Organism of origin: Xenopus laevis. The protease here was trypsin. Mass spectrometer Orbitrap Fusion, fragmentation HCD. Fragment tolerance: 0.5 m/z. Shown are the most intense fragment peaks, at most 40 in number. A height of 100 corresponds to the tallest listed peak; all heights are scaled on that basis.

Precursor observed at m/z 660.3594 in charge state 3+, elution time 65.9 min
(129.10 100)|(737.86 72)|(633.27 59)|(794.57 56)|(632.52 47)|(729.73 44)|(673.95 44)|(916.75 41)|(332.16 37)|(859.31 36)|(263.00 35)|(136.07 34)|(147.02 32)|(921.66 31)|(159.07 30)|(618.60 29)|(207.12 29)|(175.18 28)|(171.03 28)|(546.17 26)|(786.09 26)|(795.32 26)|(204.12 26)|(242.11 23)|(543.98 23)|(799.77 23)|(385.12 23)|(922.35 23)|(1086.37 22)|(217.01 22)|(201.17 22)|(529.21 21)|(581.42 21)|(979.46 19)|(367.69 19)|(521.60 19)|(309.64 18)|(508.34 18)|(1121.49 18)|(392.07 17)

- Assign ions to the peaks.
  129.10,y1-18
737.86,y13^2
633.27,b5
794.57,y14^2
673.95,y12^2
916.75,y16^2 or b16^2
332.16,y3
859.31,y15^2
263.00,b2
147.02,y1
204.12,y2
543.98,y10^2
392.07,b3

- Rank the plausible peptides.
  M(+15.99)DELQLFRGDTVLLKGK (99%)

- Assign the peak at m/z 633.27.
  Ion: b5. m/z: 633.27. Corresponds to the first 5 residues (MDELQ), charge 1+.

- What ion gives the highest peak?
  m/z 129.10: y1-18, the last residue (K), charge 1+ after loss of water.